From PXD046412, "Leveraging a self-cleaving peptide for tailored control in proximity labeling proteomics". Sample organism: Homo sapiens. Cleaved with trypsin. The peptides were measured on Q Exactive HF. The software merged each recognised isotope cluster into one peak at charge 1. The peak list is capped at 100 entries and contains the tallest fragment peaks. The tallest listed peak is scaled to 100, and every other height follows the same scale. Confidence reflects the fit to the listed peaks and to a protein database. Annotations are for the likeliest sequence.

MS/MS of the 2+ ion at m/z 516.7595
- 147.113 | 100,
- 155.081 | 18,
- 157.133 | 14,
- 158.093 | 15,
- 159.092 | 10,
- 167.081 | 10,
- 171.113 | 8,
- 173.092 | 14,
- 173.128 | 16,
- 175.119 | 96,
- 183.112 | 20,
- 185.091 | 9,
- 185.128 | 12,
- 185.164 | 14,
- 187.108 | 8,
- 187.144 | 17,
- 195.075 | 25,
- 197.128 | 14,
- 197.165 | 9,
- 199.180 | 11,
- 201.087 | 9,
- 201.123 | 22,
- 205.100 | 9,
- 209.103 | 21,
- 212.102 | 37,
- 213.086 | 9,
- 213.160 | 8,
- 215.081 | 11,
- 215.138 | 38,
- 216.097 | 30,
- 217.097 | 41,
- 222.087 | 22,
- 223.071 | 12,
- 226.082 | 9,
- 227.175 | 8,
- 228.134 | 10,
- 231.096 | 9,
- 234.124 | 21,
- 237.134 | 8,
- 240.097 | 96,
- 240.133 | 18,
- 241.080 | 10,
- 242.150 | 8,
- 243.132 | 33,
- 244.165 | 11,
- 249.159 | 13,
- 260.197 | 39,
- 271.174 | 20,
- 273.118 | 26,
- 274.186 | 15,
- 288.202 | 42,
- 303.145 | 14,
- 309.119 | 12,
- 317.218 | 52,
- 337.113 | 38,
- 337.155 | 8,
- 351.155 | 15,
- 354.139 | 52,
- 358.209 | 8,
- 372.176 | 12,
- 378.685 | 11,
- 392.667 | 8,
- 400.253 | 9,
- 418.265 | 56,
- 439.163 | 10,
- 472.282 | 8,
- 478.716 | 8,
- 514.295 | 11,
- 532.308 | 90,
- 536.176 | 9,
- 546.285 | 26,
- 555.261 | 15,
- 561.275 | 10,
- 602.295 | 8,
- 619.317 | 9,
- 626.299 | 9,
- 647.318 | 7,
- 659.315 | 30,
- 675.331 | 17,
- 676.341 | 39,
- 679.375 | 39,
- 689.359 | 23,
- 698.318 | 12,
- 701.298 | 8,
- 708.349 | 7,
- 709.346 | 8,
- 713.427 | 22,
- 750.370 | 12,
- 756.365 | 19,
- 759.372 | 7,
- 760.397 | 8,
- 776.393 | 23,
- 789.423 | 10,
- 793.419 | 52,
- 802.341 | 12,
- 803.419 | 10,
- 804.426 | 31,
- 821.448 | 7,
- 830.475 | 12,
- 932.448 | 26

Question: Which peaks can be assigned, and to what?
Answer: y1+ 147.113; b2+ 240.097; y5+ 532.308; y4+ 418.265; y7+ 793.419; y3+ 317.218; b3+ 354.139; y2+ 260.197; y6+ 679.375; b3-NH3+ 337.113; a2+ 212.102; int. NTG 273.118; y7-NH3+ 776.393; b2-H2O+ 222.087; y4-NH3++ 201.123; b2-NH3+ 223.071; y5-H2O+ 514.295; y4-H2O+ 400.253

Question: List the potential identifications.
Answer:
  (-17.03)-QQNFNTGIK: firm, 99%